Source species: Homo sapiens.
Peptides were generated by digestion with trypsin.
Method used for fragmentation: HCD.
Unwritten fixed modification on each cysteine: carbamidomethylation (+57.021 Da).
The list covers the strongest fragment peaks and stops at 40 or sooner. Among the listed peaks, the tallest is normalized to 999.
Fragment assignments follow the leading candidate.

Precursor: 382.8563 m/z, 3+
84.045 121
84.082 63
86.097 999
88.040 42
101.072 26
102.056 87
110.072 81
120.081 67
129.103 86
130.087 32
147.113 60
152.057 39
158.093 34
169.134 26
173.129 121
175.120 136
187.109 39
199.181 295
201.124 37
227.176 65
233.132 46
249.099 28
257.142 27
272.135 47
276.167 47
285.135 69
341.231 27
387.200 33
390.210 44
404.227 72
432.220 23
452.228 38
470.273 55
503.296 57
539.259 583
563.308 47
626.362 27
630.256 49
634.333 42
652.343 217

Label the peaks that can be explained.
175.120	y1 +R
276.167	y2 +T
404.227	y3 +Q
285.135	b2 +HF
630.256	b5 +TED
158.093	y1-NH3
387.200	y3-NH3
257.142	a2
84.045	immonium E-H2O
86.097	immonium L/I
88.040	immonium D
101.072	immonium Q
102.056	immonium E
110.072	immonium H
120.081	immonium F

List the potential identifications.
HFTEDIQTR, 0.98